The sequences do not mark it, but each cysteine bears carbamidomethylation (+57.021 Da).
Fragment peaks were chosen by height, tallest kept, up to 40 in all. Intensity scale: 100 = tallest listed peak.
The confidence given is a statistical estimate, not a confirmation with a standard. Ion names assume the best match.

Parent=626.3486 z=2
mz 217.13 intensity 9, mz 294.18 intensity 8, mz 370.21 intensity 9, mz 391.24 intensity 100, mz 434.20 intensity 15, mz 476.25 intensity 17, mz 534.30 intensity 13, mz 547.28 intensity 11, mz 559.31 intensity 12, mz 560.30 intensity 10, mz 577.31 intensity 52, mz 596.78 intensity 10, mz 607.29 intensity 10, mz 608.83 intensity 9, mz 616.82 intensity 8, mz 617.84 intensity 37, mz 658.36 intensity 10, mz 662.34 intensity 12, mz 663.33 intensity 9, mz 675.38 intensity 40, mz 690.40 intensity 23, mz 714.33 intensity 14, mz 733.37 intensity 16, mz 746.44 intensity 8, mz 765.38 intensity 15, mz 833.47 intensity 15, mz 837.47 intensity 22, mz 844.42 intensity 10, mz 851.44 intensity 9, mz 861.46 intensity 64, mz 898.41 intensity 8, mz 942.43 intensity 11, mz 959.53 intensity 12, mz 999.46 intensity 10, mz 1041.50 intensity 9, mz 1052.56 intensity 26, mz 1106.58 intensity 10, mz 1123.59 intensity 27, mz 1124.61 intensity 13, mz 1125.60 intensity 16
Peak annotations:
y2 +FK: 294.18
y3 +P: 391.24
y4 +W: 577.31
y5 +L: 690.40
y6 +F: 837.47
y7^2+ +N: 476.25
y8 +T: 1052.56
y9 +A: 1123.59
b6: 675.38
b7 +W: 861.46
y9-NH3: 1106.58
b6-NH3: 658.36
b7-NH3: 844.42
a7: 833.47
precursor-NH3^2+: 617.84
internal-ATNF: 434.20
Putative peptide: KATNFLWPFK (99%)
Molecular formula: C63H90N14O13
Theoretical neutral mass: 1250.6812 Da
Precursor mass error: +1.2 ppm
Bonds covered: 8 of 9

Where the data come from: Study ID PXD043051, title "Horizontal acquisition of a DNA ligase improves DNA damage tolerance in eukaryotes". The sample material stems from Adineta vaga. Sample conditions: material: whole animal soluble protein extract. The peptides result from digestion with trypsin. The spectra were recorded on timsTOF Pro.